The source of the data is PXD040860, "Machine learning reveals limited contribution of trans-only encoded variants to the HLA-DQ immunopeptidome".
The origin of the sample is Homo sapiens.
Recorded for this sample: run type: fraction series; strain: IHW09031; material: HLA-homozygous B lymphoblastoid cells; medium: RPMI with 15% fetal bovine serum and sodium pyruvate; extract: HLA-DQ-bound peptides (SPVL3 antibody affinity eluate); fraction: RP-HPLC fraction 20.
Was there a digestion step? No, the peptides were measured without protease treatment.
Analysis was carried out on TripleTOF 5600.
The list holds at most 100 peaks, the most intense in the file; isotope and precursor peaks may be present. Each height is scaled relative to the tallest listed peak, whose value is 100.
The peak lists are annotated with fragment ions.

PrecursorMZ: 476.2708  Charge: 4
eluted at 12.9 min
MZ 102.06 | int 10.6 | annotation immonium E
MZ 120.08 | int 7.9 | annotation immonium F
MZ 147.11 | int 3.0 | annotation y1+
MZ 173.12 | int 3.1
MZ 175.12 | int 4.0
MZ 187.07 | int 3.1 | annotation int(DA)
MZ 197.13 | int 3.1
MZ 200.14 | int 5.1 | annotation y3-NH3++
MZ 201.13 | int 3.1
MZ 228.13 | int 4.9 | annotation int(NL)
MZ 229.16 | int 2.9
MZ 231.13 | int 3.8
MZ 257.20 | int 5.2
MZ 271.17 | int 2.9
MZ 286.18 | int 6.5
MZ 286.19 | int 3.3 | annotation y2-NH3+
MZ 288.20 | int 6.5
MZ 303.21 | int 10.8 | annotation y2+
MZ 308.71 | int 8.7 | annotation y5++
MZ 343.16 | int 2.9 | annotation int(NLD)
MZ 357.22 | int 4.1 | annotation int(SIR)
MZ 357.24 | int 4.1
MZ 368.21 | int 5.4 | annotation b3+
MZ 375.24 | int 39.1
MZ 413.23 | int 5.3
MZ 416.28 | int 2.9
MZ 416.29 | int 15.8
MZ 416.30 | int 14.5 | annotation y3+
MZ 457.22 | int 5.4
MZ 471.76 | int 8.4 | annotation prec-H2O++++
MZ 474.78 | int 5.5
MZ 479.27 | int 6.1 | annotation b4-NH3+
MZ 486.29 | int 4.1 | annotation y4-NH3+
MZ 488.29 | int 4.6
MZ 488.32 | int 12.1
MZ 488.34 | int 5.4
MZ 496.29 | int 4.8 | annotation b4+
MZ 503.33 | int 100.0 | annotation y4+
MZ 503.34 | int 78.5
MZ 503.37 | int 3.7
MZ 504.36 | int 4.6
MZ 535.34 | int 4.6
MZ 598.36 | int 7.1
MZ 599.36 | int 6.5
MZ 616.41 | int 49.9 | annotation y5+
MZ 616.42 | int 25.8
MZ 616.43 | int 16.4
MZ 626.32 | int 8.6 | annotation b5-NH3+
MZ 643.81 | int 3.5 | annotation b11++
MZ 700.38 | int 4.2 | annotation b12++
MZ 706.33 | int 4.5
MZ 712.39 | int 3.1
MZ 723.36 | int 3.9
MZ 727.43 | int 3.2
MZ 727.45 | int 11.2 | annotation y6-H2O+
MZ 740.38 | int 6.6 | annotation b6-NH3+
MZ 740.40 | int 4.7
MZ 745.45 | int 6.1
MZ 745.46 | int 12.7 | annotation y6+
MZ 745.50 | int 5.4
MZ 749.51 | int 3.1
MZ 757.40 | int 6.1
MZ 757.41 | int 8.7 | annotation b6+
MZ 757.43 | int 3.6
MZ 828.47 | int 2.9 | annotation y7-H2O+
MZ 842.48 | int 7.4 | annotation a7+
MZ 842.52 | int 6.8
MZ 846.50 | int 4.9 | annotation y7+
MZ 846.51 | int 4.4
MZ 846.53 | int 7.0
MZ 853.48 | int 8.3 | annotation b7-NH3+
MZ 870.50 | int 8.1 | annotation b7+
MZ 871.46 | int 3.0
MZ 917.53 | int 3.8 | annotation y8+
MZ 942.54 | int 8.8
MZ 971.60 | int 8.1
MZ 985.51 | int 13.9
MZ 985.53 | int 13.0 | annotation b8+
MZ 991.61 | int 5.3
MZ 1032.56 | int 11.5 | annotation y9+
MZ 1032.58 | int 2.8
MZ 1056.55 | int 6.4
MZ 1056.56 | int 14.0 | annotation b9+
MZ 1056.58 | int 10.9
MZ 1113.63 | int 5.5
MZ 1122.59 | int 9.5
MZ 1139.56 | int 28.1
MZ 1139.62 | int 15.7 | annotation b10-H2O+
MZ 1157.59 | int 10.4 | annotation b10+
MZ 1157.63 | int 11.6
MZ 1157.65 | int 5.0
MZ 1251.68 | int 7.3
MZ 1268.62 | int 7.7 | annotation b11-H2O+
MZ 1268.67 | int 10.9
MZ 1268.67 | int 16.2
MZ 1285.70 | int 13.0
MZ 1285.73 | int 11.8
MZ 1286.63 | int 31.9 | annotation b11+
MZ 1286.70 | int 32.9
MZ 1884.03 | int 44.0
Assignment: NPRKFNLDATELSIRK (confidence 0.99)
PTMs: none
Formula: C83H140N26O25
Monoisotopic mass: 1901.0483 Da
Backbone bonds with an ion: 12 of 15
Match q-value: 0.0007
Order taken from the database: N1-R3, F5-N6